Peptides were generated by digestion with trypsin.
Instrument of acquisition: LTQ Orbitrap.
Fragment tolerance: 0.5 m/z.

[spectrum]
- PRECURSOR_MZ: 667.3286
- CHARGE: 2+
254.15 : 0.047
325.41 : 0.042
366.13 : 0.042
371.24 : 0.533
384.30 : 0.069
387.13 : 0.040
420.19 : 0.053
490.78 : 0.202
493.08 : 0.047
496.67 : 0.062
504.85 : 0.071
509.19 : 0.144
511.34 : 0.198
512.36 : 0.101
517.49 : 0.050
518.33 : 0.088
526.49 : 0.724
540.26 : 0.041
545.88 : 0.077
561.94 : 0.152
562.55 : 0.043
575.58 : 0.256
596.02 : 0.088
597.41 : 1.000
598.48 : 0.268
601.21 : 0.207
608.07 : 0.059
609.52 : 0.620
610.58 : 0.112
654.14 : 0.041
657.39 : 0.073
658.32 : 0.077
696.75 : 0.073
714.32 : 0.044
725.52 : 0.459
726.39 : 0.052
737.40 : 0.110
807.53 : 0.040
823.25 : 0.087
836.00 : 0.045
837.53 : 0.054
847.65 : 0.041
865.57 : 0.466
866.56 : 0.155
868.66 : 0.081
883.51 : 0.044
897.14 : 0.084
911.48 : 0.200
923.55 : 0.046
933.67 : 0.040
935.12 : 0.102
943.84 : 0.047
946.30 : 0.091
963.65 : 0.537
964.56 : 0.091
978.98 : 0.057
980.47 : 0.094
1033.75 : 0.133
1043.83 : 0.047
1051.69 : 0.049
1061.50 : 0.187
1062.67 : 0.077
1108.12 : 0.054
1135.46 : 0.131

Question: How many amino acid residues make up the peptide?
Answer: Residue count: 12.

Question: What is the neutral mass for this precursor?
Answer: Neutral mass: 1332.643 Da; formula: (m/z − 1.00728) × 2.

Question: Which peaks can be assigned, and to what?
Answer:
- 371.24: y_3 +PVR
- 597.41: y_5 +PE
- 725.52: y_6 +K
- 911.48: y_8 +GE
- 575.58: y_10^2 +AS(ph)
- 609.52: b_6
- 737.40: b_7 +K
- 963.65: b_9 +PE
- 837.53: y_7-17
- 980.47: y_9-98
- 490.78: y_9-98^2
- 1051.69: y_10-98
- 526.49: y_10-98^2
- 561.94: y_11-98^2
- 325.41: b_4-98
- 511.34: b_6-98
- 865.57: b_9-98
- 1061.50: b_11-98 or y_9-17
- 598.48: y_5 13C
- 610.58: b_6 13C
- 726.39: y_6 13C
- 866.56: b_9-98 13C
- 964.56: b_9 13C

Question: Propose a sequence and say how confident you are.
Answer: LAAS(ph)GEKPEPVR
Posterior probability: 99%
Close rivals: n/a

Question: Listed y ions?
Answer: y3, y5, y6, y8 and y10.

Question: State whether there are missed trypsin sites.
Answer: Count: 0.

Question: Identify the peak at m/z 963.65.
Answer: The peak at m/z 963.65 is assigned to b_9, which represents the first 9 residues (LAASGEKPE), charge 1+.

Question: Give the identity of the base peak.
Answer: m/z 597.41 is identified as y_5, representing the last 5 residues (PEPVR), charge 1+.